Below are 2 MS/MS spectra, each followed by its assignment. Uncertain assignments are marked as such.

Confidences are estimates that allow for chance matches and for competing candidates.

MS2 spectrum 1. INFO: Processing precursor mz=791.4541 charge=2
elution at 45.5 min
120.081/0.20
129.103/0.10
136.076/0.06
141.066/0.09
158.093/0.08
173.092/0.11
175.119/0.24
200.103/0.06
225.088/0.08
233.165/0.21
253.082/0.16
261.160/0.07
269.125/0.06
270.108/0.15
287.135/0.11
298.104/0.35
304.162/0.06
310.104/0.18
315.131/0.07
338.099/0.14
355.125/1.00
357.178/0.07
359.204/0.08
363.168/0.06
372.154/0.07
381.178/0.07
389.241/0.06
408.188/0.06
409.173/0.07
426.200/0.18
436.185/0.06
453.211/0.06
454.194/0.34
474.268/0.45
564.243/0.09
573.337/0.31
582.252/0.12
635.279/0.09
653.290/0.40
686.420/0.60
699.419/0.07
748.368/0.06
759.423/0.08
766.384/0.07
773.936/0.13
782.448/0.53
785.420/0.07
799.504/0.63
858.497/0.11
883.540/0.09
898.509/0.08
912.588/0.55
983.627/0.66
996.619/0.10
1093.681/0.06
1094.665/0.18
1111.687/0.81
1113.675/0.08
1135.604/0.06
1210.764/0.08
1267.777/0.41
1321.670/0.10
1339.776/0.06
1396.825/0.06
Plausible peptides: {"QE(+57.02)GVQALILVGLER": "about even, 45%", "(+57.02)-QEGVQALILVGLER": "less likely, 5%"}
Localization is not certain.
Labelled peaks (first sequence):
y1-NH3: 158.09
y1: 175.12
int(QA): 200.10
a2: 287.14
b2-NH3: 298.10
y2: 304.16
b2: 315.13
b3-NH3: 355.13
b3: 372.15
b4-H2O: 453.21
b4-NH3: 454.19
y4: 474.27
y5: 573.34
b5-NH3: 582.25
b6-NH3: 653.29
y6: 686.42
b7-NH3: 766.38
precursor-H2O^2+: 782.45
y7: 799.50
y8: 912.59
y9: 983.63
y10-H2O: 1093.68
y10-NH3: 1094.67
y10: 1111.69
y11: 1210.76
y12: 1267.78

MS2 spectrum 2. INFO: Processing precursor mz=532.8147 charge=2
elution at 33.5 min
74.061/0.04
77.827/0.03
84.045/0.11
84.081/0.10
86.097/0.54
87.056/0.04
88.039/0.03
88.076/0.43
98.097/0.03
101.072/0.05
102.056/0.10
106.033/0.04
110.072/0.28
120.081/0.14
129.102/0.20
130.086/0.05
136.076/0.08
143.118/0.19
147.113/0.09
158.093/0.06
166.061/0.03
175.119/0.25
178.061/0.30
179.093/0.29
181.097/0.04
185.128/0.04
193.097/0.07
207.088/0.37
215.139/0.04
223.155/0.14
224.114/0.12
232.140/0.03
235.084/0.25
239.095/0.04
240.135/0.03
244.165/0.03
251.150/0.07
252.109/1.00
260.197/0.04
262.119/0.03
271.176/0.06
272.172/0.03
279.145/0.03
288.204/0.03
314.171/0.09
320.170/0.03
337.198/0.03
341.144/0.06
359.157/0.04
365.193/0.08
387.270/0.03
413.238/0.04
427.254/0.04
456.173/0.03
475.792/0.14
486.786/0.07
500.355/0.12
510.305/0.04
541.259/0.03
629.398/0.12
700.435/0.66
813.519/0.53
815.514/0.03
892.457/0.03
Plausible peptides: {"(+57.02)-GHIAELVLR": "more likely than not, 75%", "GH(+57.02)IAELVLR": "less likely, 10%"}
Localization is not certain.
Labelled peaks (first sequence):
imm(E-H2O): 84.05
imm(L/I): 86.10
a1: 87.06
imm(E): 102.06
imm(H): 110.07
y1-NH3: 158.09
y1: 175.12
int(IA): 185.13
int(HI-CO): 223.16
a2: 224.11
int(HI): 251.15
b2: 252.11
y2-NH3: 271.18
y2: 288.20
int(IAE): 314.17
a3: 337.20
b3: 365.19
y3: 387.27
int(AELV): 413.24
int(IAEL): 427.25
y8^2+: 475.79
y4: 500.36
y5: 629.40
y6: 700.44
y7: 813.52

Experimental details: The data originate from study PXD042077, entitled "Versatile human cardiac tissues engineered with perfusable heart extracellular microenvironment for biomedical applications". The sample was obtained from Sus scrofa domesticus. Porcine hearts decellularized and processed to ECM hydrogel; bottom-up proteomics digestion; LC-MS/MS on Q Exactive HF. The protease here was trypsin. MS/MS on Q Exactive HF, fragmentation by HCD.